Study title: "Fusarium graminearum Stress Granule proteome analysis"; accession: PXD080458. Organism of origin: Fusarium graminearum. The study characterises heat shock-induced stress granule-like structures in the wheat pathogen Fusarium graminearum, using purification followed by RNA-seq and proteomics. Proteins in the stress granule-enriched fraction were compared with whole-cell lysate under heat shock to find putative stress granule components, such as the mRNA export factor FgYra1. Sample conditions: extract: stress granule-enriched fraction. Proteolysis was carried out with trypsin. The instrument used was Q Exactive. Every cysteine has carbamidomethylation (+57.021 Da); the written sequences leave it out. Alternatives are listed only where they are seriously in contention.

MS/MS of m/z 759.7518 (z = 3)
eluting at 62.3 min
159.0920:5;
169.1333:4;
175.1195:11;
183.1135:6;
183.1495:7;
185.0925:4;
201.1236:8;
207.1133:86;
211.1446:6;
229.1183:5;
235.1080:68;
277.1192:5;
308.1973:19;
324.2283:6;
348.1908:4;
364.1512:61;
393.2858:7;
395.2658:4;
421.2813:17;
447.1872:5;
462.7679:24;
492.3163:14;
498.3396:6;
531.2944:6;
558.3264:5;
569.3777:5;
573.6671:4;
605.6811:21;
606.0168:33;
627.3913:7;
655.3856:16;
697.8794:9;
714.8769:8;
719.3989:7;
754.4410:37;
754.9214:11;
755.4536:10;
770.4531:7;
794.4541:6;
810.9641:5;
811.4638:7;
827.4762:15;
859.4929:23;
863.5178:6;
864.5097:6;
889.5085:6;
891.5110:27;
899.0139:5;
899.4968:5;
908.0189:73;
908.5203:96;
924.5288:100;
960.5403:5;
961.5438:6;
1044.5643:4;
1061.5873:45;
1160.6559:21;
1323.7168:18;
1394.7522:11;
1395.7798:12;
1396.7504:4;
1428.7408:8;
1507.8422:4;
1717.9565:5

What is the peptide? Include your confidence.
SFEVPPIIAYVHPGGGSAPLIR
Confidence: 99%

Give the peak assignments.
y1: 175.1195
internal PI-CO: 183.1495
internal EV-CO: 201.1236
a2: 207.1133
internal PI: 211.1446
internal EV: 229.1183
b2: 235.1080
internal FE: 277.1192
internal PPI: 308.1973
internal PII: 324.2283
internal IAY: 348.1908
b3: 364.1512
internal PIIA: 395.2658
internal PPII: 421.2813
y10(2+): 462.7679
internal PPIIA: 492.3163
y4: 498.3396
y11(2+): 531.2944
internal PIIAY: 558.3264
y5: 569.3777
internal PPIIAY: 655.3856
y14(2+): 697.8794
y8: 770.4531
y16(2+): 810.9641
y16(2+) iso1: 811.4638
y9: 827.4762
y17(2+): 859.4929
y18-H2O(2+): 899.0139
y18(2+): 908.0189
y18(2+) iso1: 908.5203
y10: 924.5288
y11-NH3: 1044.5643
y11: 1061.5873
y12: 1160.6559
y13: 1323.7168
y14: 1394.7522
y15: 1507.8422